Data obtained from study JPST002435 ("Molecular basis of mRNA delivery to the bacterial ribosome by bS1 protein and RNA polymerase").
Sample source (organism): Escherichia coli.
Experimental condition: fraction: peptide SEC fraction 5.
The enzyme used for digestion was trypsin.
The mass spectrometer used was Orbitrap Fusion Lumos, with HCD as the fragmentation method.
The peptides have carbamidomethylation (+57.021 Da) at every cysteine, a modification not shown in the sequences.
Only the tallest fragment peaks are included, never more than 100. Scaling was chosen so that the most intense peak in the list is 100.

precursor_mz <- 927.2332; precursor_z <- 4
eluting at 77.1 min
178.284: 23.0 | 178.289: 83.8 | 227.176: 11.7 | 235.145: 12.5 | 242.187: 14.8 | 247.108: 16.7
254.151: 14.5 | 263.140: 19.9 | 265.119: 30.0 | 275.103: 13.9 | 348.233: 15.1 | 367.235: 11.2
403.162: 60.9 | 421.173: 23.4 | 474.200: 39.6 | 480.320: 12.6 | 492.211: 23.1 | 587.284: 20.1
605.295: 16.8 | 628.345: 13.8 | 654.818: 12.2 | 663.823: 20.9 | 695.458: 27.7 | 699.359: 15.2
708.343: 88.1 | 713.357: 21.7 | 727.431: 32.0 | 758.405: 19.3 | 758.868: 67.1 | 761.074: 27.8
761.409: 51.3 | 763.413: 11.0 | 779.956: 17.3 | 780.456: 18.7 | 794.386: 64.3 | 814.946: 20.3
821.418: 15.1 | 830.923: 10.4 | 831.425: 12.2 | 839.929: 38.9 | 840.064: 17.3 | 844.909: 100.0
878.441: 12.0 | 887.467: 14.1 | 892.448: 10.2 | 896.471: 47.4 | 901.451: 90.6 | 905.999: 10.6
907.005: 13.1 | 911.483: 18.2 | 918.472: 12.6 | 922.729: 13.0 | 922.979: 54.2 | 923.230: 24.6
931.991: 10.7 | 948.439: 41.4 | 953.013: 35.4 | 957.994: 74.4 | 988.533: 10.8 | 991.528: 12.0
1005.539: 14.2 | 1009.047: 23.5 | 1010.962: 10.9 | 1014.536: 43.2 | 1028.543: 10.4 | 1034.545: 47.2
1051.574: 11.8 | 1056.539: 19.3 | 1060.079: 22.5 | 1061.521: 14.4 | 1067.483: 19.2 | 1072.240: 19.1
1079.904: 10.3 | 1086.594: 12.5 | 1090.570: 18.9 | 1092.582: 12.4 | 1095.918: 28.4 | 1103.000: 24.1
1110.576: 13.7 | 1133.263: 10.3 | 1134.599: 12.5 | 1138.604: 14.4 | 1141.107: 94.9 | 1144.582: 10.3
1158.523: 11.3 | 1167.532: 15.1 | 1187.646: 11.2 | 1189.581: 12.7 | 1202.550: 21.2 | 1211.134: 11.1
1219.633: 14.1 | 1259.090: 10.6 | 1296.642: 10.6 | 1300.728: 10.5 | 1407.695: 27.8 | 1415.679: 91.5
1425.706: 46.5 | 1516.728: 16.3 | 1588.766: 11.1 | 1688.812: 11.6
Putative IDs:
1) EYQAIE(+14.02)QLAEHVPGVLLLTATPEQLGME(+14.02)SHFAR [uncertain, 40%]
2) EYQAIEQLAE(+14.02)HVPGVLLLTATPEQLGME(+14.02)SHFAR [uncertain, 40%]
The site of the modification is ambiguous.
Precursor neutral mass: 3704.904 Da
Annotated peaks (top candidate):
m/z 227.176: internal LL
m/z 254.151: internal VPG
m/z 265.119: a2
m/z 275.103: b2-H2O
m/z 367.235: internal PGVL
m/z 403.162: b3-H2O
m/z 421.173: b3
m/z 474.200: b4-H2O
m/z 480.320: internal PGVLL
m/z 492.211: b4
m/z 587.284: b5-H2O
m/z 605.295: b5
m/z 654.818: b11-H2O++
m/z 663.823: b11++
m/z 708.343: y12++
m/z 713.357: b12++
m/z 758.868: y13++
m/z 761.074: y21+++
m/z 761.409: y21+++ iso1
m/z 794.386: y14++
m/z 830.923: b15-H2O++
m/z 831.425: b15-H2O++ iso1
m/z 839.929: b15++
m/z 844.909: y15++
m/z 887.467: b16-H2O++
m/z 892.448: y16-H2O++
m/z 896.471: b16++
m/z 901.451: y16++
m/z 922.729: p-H2O++++
m/z 922.979: p-NH3++++
m/z 923.230: p-NH3++++ iso1
m/z 948.439: y8
m/z 953.013: b17++
m/z 957.994: y17++
m/z 1005.539: y18-H2O++
m/z 1014.536: y18++
m/z 1034.545: y28+++
m/z 1051.574: b19-NH3++
m/z 1060.079: b19++
m/z 1061.521: y9
m/z 1072.240: y29+++
m/z 1086.594: b20-H2O++
m/z 1092.582: y20++
m/z 1095.918: y30+++
m/z 1138.604: y31+++
m/z 1141.107: y21++
m/z 1189.581: b10
m/z 1407.695: b12-H2O
m/z 1415.679: y12
m/z 1425.706: b12
m/z 1516.728: y13
m/z 1688.812: y15